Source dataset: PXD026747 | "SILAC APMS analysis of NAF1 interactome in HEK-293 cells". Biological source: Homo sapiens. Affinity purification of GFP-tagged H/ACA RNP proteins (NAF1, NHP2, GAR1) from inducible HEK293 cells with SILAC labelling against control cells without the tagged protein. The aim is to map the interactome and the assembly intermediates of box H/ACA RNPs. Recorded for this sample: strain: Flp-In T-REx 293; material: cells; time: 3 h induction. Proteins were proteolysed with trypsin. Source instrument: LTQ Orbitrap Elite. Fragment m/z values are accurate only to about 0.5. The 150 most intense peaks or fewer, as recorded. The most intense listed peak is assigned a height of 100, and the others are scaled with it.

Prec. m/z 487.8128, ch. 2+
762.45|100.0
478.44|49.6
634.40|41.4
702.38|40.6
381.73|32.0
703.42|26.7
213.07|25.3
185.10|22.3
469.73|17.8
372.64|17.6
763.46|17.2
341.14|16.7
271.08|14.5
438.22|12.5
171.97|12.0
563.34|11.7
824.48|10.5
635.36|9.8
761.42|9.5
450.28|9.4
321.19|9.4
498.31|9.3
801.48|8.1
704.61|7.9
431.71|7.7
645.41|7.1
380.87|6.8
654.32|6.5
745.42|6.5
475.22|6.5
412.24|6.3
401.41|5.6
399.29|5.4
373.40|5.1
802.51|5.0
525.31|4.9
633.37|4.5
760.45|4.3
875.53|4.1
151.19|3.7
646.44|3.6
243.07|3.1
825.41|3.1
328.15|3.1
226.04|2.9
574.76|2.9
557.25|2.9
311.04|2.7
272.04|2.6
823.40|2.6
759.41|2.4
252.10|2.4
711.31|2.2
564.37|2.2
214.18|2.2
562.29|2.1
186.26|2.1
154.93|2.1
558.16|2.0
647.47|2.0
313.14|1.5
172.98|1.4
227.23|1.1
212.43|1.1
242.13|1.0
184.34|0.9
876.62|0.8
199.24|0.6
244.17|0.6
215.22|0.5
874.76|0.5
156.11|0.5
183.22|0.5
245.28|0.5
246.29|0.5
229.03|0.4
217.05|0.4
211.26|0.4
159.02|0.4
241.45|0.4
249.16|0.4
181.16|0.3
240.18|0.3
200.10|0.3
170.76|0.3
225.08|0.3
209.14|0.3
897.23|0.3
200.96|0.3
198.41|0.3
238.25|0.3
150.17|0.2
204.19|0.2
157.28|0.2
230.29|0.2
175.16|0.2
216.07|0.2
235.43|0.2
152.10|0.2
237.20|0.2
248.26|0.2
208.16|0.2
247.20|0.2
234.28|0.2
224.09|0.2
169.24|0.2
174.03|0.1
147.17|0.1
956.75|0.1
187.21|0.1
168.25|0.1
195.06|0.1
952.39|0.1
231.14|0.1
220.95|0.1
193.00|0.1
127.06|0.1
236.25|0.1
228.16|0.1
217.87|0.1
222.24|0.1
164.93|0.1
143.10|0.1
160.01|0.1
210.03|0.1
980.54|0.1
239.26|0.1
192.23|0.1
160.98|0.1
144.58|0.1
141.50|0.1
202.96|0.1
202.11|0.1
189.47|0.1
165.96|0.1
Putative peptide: VLQALEGLK[Label:2H(4)], almost certain, 99%
Calculated monoisotopic mass: 973.6110 Da | Precursor mass error: +0.1 ppm | Bonds covered: 8 of 8 | Source protein: Small ribosomal subunit protein eS19 (RPS19, P39019) | Order not shown by the fragments: none
Annotated peaks: 151.19 (y1); 185.10 (a2); 213.07 (b2); 321.19 (y3); 341.14 (b3); 381.73 (y7²⁺); 412.24 (b4); 438.22 (y8²⁺); 450.28 (y4); 478.44 (precursor-H2O²⁺); 525.31 (b5); 563.34 (y5); 564.37 (y5 iso1); 634.40 (y6); 635.36 (y6 iso1); 654.32 (b6); 711.31 (b7); 745.42 (y7-NH3); 762.45 (y7); 763.46 (y7 iso1); 824.48 (b8); 825.41 (b8 iso1); 875.53 (y8); 876.62 (y8 iso1)